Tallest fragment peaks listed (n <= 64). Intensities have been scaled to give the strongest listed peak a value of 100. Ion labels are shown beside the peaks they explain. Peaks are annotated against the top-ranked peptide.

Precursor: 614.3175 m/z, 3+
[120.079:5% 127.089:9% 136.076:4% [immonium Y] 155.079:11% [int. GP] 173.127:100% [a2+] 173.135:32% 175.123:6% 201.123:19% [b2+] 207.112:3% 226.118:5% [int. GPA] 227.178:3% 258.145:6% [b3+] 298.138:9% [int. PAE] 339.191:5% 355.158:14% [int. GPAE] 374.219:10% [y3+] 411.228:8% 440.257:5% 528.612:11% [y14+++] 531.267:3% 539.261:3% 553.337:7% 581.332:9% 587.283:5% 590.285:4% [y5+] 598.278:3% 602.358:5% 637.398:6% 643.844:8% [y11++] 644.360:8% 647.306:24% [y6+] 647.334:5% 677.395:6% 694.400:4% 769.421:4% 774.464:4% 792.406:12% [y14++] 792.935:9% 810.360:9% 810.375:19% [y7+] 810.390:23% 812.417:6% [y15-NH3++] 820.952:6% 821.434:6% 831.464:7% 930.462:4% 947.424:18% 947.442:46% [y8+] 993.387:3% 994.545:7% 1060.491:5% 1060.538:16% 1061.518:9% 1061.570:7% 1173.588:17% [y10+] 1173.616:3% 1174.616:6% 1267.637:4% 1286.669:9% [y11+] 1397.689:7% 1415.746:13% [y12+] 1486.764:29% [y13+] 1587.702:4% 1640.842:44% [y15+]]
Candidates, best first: {"SLGPAELLLHYGTDAQR": "confident"}
Modified residues: none | Molecular formula: C81H129N23O26 | Bonds covered: 11 of 16 | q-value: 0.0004 | Order not shown by the fragments: S1-L2, T13-D14, A15-R17

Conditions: Proteolytic enzyme: trypsin. These spectra were measured on Orbitrap Fusion.